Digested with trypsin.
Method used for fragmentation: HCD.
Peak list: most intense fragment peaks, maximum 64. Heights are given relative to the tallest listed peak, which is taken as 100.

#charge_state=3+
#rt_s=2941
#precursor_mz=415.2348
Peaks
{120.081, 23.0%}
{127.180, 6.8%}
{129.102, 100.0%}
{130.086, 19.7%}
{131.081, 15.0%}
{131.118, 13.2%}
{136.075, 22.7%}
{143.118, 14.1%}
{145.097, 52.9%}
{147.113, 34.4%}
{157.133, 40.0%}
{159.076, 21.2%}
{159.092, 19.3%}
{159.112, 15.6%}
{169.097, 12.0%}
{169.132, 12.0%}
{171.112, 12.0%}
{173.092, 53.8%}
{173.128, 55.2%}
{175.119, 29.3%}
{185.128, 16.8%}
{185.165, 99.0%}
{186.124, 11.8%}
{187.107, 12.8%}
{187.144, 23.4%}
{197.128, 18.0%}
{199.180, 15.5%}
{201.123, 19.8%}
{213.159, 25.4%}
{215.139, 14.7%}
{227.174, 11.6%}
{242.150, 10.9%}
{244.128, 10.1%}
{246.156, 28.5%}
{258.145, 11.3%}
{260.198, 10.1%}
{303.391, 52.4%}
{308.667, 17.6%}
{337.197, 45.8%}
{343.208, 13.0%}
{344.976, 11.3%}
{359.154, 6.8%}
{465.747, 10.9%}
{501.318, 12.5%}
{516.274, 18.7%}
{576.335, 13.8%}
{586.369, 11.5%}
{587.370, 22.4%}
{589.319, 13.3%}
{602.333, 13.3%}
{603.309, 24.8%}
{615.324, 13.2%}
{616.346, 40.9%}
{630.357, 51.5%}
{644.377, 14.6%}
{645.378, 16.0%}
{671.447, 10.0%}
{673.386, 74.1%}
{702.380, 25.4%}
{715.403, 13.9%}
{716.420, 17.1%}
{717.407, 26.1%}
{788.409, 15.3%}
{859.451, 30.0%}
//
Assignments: y1 +K = 147.113 | y5 = 576.335 | y6 +P = 673.386 | y6²⁺ = 337.197 | y7 +D = 788.409 | y8 +A = 859.451 | y9²⁺ +A = 465.747 | y10²⁺ +T = 516.274 | b2 +VL = 213.159 | y1-H2O = 129.102 | y1-NH3 = 130.086 | a2 = 185.165 | int TAA = 244.128 | int TAAD = 359.154
Top hit: VLTAADPAEKTK
Assignment confidence: 99%
Runners-up: none
Modifications: none | Share of listed intensity explained: 33% | Bonds covered: 7 of 11 | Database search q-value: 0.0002 | Precursor neutral mass: 1242.683 Da